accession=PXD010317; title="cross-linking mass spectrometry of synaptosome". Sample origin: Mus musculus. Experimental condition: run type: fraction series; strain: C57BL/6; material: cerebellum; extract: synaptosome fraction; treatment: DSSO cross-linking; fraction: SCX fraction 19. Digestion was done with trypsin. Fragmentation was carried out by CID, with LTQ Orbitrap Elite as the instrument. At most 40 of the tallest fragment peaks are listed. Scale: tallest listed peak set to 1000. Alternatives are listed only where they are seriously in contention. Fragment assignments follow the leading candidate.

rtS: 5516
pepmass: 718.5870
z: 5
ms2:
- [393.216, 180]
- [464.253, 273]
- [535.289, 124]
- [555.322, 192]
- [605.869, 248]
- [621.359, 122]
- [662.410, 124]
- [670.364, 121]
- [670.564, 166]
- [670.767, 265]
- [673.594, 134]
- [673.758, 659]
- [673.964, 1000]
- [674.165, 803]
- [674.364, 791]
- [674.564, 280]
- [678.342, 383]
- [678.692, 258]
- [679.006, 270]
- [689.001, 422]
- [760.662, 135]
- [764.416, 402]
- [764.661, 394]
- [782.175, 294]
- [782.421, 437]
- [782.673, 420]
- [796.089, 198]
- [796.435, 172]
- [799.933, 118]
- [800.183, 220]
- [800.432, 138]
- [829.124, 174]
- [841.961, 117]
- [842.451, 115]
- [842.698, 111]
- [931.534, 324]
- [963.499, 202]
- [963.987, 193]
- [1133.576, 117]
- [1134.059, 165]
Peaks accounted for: b4 393.216, b5 464.253, b6 535.289, y15^3+ 555.322, y11^2+ 605.869, y17^3+ 621.359, y12^2+ 662.410, y17^2+ 931.534, b19^2+ 963.499
Peptide candidates:
- (pyro)-QLPAAAPDKTEVTGDHIPTPQDLPQRKPSLVASK (prob. 0.60)
Observed mass: 3587.899 Da